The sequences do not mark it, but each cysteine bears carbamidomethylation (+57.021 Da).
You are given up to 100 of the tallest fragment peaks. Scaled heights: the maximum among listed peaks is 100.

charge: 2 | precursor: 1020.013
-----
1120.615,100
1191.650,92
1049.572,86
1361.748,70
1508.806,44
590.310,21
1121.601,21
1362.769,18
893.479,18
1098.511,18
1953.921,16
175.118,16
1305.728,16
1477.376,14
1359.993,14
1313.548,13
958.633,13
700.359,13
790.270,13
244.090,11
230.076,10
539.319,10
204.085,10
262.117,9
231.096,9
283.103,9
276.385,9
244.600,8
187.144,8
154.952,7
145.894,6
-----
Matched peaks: y1 175.118, y7 893.479, y9 1049.572, y10 1120.615, y11 1191.650, y13 1361.748, y14 1508.806, b3-18 283.103, int(ND) 230.076, int(TE) 231.096
ID: ANDTEFGLAAGVFTNDLKR, probability 90%
Intensity explained: 63%; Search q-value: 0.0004; Source protein: ALDH9A1 (MEDL_43332, A0A8S3TG72); Position in protein: 241-259

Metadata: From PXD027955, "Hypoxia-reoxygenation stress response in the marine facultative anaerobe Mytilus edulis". The sample was prepared from Mytilus edulis. The study tests how isolated mitochondria of the blue mussel respond to acute hypoxia-reoxygenation stress (10 min anoxia then 15 min reoxygenation) compared with normoxic controls. Enriched mitochondrial phosphoproteins were analysed by label-free LC-MS/MS in five biological replicates per condition. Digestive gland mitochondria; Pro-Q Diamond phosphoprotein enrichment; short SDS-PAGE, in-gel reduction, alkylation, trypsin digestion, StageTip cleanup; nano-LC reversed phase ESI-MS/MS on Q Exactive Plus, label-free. The sample: material: digestive gland mitochondria; extract: phosphoprotein enrichment; treatment: hypoxia-reoxygenation (10 min anoxia, 15 min reoxygenation). Peptides were generated by digestion with trypsin.